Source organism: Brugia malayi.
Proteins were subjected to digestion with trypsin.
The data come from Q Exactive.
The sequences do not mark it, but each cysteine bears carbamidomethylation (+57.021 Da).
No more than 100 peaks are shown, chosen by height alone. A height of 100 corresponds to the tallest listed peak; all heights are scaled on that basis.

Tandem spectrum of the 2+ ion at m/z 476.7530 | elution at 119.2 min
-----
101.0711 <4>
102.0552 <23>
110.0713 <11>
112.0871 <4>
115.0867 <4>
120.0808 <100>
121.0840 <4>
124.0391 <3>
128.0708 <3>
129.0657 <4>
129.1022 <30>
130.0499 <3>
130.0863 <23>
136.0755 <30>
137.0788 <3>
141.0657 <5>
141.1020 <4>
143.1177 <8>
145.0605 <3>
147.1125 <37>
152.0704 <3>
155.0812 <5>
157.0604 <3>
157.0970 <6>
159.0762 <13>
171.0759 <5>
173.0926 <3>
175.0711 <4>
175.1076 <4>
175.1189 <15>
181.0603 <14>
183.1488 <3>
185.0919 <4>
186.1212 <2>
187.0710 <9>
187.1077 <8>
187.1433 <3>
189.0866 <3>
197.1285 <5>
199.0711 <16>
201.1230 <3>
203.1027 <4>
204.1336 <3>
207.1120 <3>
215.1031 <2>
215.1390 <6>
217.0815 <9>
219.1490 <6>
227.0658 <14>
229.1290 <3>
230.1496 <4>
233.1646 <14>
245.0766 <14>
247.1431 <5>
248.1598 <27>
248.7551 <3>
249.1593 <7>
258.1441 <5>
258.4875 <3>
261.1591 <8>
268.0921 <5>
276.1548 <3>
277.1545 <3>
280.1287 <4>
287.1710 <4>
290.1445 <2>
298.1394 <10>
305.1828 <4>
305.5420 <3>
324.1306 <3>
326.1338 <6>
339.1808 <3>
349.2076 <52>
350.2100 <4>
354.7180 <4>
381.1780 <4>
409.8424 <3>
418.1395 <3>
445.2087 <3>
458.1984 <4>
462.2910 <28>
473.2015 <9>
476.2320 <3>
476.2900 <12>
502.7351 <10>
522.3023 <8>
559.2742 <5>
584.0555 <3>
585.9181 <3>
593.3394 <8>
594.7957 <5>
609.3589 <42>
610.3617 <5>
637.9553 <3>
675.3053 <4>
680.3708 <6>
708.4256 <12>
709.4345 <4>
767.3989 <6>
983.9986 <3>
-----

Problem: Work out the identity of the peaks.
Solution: y1 +K (147.1125); y2 +T (248.1598); y3 +T (349.2076); y4 +I (462.2910); y5 +F (609.3589); y5++ (305.1828); y6 +V (708.4256); y6++ (354.7180); b2 +ED (245.0766); y1-H2O (129.1022); y1-NH3 (130.0863); y2-H2O (230.1496); b2-H2O (227.0658); b3-H2O (326.1338); b4-H2O (473.2015); a1 (102.0552); a2 (217.0815); internal-TT-CO (175.1076); internal-TT-H2O (185.0919); internal-DV-CO (187.1077); internal-IT-CO (187.1433); internal-IT-H2O (197.1285); internal-TT (203.1027); internal-DV (215.1031); internal-IT (215.1390); internal-VF-CO (219.1490); internal-FI-CO (233.1646); internal-VF (247.1431); internal-FI (261.1591); imm(F) (120.0808); imm(F) M+1 (121.0840); y3 M+1 (350.2100); y5 M+1 (610.3617); y6 M+1 (709.4345)

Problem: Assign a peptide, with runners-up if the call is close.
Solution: EDVFITTK
Match probability: 99%

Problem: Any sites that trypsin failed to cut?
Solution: No missed sites.

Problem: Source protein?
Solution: Bm2042 (Bm1_31490, A0A0H5SR66), residues 73 to 80.

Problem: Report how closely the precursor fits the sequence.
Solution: Theory gives m/z 476.7529; the error is then +0.1 ppm.

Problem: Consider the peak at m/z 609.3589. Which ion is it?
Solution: What appears at m/z 609.3589 is y5, namely the last 5 residues (FITTK), charge 1+.